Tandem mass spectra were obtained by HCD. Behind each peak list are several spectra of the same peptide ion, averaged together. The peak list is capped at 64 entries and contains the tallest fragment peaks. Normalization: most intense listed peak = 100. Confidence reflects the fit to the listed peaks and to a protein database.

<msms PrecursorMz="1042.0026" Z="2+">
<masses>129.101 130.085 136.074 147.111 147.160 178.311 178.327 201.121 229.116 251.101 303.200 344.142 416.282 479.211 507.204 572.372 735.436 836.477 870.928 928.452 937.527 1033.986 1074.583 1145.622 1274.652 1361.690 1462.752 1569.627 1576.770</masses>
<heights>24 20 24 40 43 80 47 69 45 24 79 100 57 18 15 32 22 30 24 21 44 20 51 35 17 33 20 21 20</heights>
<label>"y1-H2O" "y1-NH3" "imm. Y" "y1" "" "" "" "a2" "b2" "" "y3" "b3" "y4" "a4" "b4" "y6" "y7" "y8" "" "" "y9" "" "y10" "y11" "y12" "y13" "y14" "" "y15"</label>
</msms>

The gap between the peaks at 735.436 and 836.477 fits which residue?
gap=101.041; residue=threonine (T); residue mass=101.048

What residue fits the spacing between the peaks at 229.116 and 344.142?
A difference of 115.026 is observed; it matches aspartate (D), residue mass 115.027.

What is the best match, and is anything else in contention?
DIDYNTSEAHTTYGVIGVK
Confidence: 0.99

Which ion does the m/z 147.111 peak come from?
m/z 147.111 is assigned as y1, that is, the last residue (K), charge 1+.